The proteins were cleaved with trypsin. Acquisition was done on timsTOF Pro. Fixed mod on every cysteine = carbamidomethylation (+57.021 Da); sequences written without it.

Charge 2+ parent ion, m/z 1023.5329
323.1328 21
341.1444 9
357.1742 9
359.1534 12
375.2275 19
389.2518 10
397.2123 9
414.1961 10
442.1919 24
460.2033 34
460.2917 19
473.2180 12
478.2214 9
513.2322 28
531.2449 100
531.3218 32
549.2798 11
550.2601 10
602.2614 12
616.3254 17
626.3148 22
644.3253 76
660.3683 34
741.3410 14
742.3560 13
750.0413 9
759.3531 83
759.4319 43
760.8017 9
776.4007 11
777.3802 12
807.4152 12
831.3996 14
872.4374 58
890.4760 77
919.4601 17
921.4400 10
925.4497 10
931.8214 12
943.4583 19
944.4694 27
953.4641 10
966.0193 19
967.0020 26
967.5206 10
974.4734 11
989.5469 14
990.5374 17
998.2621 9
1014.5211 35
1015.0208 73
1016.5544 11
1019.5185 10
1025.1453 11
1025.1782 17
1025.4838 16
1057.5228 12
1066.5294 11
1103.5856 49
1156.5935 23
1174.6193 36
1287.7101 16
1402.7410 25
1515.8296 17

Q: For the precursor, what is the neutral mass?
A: 2045.051 Da, which is the difference m/z − 1.00728 multiplied by 2.

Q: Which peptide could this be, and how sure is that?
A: DDKTALDLANVMVEAATLR (confidence 0.99)

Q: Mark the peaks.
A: 341.1444 is b3-18; 359.1534 is b3; 389.2518 is y3; 414.1961 is int DLAN; 442.1919 is b4-18; 460.2033 is b4; 460.2917 is y4; 513.2322 is b5-18; 531.2449 is b5; 531.3218 is y5; 626.3148 is b6-18; 644.3253 is b6; 660.3683 is y6; 741.3410 is b7-18; 759.3531 is b7; 759.4319 is y7; 872.4374 is b8; 890.4760 is y8; 925.4497 is b9-18; 943.4583 is b9; 966.0193 is y18(2+); 989.5469 is y9; 1014.5211 is parent-18(2+); 1015.0208 is parent-17(2+); 1057.5228 is b10; 1103.5856 is y10; 1156.5935 is b11; 1174.6193 is y11; 1287.7101 is y12; 1402.7410 is y13; 1515.8296 is y14

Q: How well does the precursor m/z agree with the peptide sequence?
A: Using the theoretical m/z of 1023.5304, one obtains an error of +2.4 ppm.

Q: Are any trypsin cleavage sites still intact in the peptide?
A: After K3; 1 in total.